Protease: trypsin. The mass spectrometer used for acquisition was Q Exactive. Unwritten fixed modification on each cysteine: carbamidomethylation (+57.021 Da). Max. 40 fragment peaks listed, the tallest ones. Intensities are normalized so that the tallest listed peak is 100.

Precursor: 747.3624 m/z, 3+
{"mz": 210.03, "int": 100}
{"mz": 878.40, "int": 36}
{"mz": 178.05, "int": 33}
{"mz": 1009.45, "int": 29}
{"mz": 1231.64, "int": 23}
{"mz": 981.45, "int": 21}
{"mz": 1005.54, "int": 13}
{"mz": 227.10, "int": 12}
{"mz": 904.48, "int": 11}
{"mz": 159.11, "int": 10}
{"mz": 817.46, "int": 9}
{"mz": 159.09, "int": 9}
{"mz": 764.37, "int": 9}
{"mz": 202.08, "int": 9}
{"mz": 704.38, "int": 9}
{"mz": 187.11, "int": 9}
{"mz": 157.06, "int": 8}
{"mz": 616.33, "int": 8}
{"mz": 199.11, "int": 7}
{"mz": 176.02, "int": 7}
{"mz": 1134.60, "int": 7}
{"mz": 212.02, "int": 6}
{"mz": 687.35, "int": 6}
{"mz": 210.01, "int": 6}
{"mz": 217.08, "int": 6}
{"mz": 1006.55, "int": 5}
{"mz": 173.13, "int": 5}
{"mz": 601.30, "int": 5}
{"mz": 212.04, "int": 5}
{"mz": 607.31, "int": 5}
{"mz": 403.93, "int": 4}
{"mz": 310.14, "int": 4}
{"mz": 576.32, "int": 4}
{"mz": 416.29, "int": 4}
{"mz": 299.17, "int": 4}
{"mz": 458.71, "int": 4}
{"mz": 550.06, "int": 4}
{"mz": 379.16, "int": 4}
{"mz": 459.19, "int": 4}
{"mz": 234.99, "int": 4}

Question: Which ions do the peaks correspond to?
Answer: 878.40 [b7], 1009.45 [b8], 1231.64 [y11], 981.45 [a8], 1005.54 [y9], 904.48 [y8], 817.46 [y7], 764.37 [b6], 704.38 [y6], 616.33 [y11(2+)], 1134.60 [y10], 687.35 [y6-NH3], 173.13 [a2], 601.30 [b5], 607.31 [y11-H2O(2+)], 576.32 [y5], 416.29 [y4], 459.19 [internal MPET]

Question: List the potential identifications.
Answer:
1. SLRDEYNMPETSLQCGLVK, probability 99%

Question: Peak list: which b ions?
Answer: b5, b6, b7 and b8.